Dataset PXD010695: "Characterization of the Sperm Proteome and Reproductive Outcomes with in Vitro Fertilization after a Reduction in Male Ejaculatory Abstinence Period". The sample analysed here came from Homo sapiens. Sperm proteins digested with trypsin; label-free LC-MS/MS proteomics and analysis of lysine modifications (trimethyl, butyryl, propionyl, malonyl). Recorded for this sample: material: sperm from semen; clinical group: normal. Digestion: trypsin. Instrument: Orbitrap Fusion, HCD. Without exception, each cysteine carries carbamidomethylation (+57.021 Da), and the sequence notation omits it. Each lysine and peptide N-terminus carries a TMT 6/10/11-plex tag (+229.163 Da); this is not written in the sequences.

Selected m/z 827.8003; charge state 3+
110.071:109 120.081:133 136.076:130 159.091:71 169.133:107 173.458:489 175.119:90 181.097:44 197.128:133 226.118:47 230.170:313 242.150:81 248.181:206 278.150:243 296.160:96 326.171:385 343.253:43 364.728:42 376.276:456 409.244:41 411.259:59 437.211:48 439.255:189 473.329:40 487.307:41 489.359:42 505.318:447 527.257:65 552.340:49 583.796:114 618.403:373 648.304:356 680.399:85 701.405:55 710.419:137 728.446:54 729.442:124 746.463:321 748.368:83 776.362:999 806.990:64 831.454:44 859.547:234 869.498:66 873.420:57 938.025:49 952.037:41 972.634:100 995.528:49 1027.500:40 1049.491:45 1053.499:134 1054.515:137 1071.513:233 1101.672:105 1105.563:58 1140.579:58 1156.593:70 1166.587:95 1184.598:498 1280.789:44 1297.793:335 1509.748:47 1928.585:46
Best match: ESSDQPPTIPVEILQLEK 0.99
Modifications: only the fixed ones | Formula: C105[13C]8H187N23[15N]2O36 | Calculated monoisotopic mass: 2480.3780 Da | Backbone bonds with an ion: 12 of 17 | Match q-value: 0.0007 | Protein match: Glutathione S-transferase C-terminal domain-containing protein (GSTCD, Q8NEC7) | Position in protein: 164-181 | Organism: Homo sapiens | Observed mass: 2480.379 Da
Peaks accounted for:
ion	m/z
internal-PV-CO	169.13
internal-PV	197.13
internal-QP	226.12
intact tag	230.17
internal-LQ	242.15
internal-PPT-H2O	278.15
internal-PPT	296.16
internal-PVE	326.17
y4-H2O++	364.73
y1	376.28
internal-PPTI	409.24
internal-TIPV	411.26
internal-IPVE	439.26
y2-H2O	487.31
y2	505.32
internal-PVEIL	552.34
y3	618.40
b4	648.30
internal-PVEILQ	680.40
y4-H2O	728.45
y4	746.46
a5	748.37
b5	776.36
y5	859.55
b6	873.42
y6	972.63
b8-H2O	1053.50
b8	1071.51
y7	1101.67
b9-H2O	1166.59
b9	1184.60
y9	1297.79